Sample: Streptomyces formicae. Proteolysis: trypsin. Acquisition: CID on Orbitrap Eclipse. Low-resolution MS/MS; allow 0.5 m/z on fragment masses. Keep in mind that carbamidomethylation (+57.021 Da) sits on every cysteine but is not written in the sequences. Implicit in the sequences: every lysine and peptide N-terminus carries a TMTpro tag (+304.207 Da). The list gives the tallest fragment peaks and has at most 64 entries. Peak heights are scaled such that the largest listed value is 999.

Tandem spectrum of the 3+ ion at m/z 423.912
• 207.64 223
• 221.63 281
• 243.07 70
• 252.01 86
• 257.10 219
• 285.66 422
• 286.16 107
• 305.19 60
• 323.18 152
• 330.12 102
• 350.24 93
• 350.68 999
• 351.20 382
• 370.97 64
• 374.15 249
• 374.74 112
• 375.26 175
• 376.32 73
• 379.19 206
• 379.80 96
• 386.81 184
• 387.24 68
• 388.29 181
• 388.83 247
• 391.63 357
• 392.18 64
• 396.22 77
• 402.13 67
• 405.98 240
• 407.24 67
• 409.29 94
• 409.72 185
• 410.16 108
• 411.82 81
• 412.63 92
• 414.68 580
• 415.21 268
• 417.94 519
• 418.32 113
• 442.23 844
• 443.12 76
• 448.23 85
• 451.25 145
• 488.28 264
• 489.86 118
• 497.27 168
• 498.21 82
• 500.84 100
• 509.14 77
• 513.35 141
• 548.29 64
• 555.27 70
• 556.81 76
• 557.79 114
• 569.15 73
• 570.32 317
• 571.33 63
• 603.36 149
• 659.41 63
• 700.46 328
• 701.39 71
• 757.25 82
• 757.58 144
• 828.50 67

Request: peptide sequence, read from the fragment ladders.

The precursor has m/z 423.912 and charge 3+, which gives a neutral mass of 1268.714 Da.

The y ions, taken from the C-terminus, build up from water plus a proton (19.018):
y 375.26: +356.24 = an unresolved gap
y 488.28: +113.02 = L/I
y 603.36: +115.08 = D
y 700.46: +97.10 = P
y 828.50: +128.04 = a gap that could be Q, or A + G
Last y ion to MH+: 441.22 = H with the terminal +304.21

Beginning at a proton (1.007), read the b ions from the N-terminus:
b1 442.23: +441.22 = H with the terminal +304.21
b2 513.35: +71.12 = A
b3 570.32: +56.97 = G

These steps get as far as HAGPDL<gap 356.24>, leaving the gaps open. L is written for L/I.

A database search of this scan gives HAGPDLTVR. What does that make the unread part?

The gap of 356.24 is TVR, calculated 356.217.
The peptide's calculated mass is 1268.716 Da.

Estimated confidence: 99%
Labelled peaks: 375.26 [y3 +TVR] | 488.28 [y4 +L] | 603.36 [y5 +D] | 700.46 [y6 +P] | 350.68 [y6^2+] | 379.19 [y7^2+ +G] | 828.50 [y8 +A] | 414.68 [y8^2+] | 442.23 [b1 +H] | 221.63 [b1^2+] | 513.35 [b2 +A] | 570.32 [b3 +G] | 285.66 [b3^2+] | 391.63 [b5^2+ +PD] | 448.23 [b6^2+ +L] | 548.29 [b8^2+ +TV] | 489.86 [b7-18^2+] | 257.10 [b2^2+ or y2-17] | 417.94 [p-18^3+] | 443.12 [b1 iso1] | 571.33 [b3 iso1] | 701.39 [y6 iso1]